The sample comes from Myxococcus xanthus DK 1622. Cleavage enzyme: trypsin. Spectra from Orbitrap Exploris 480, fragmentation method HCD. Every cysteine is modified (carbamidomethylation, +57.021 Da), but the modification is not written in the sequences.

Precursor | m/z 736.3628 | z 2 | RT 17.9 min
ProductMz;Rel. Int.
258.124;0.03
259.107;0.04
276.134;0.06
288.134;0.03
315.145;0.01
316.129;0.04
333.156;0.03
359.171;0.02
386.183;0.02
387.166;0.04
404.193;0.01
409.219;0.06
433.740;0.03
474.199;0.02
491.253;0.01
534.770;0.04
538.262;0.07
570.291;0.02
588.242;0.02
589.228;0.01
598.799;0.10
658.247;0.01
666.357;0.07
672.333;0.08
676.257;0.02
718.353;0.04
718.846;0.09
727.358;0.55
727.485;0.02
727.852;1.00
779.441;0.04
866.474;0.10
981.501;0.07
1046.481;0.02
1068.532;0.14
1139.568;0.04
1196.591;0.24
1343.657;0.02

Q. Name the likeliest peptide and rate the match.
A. QFGASDSLKEYAR
Probability correct: 99%

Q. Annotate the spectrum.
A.
ion	m/z
b2-H2O	258.124
b2-NH3	259.107
b2	276.134
b3-H2O	315.145
b3-NH3	316.129
b3	333.156
b4-H2O	386.183
b4-NH3	387.166
b4	404.193
y3	409.219
y7++	433.740
b5-NH3	474.199
y8++	491.253
y9++	534.770
y4	538.262
y10++	570.291
b6-H2O	588.242
b6-NH3	589.228
y11++	598.799
y5	666.357
y12++	672.333
b7-NH3	676.257
p-H2O++	727.358
p-NH3++	727.852
y6	779.441
y7	866.474
y8	981.501
b10-NH3	1046.481
y9	1068.532
y10	1139.568
y11	1196.591
y12	1343.657

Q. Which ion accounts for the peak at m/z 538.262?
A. The m/z 538.262 peak is y4, meaning the last 4 residues (EYAR), charge 1+.